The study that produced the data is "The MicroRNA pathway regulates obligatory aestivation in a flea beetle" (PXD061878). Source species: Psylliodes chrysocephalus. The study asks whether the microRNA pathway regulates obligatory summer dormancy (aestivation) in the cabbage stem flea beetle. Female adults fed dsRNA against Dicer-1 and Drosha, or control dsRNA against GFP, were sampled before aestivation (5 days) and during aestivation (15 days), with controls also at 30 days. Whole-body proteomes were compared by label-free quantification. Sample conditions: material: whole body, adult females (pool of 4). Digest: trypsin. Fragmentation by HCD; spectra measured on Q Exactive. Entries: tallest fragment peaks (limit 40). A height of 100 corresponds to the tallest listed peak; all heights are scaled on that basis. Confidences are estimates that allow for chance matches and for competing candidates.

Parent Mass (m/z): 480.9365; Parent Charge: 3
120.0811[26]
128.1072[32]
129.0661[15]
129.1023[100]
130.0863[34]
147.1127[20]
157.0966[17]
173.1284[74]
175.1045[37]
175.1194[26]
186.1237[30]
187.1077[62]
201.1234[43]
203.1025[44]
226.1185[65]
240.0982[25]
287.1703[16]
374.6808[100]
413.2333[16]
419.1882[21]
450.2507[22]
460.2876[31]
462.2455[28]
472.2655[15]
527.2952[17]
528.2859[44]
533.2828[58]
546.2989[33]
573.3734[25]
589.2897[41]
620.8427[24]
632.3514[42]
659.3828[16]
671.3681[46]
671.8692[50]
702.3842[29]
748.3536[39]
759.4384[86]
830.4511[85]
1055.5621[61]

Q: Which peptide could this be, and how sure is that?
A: VTGKPQPTVAWTR 99%

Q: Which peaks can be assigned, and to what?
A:
a(2): 173.1284
y(1): 175.1194
b(2): 201.1234
internal-TGK: 287.1703
y(3): 462.2455
y(9)^2+: 528.2859
y(4): 533.2828
y(11)^2+: 620.8427
y(5): 632.3514
y(12)^2+: 671.3681
y(12)^2+ isotope: 671.8692
y(7): 830.4511
y(9): 1055.5621

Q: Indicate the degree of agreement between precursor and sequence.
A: Compared with the calculated m/z (480.9368), the error amounts to -0.6 ppm.

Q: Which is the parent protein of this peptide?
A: Titin (PSYICH_LOCUS13344, A0A9P0D1M7), residues 84 to 96.

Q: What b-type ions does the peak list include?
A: b2.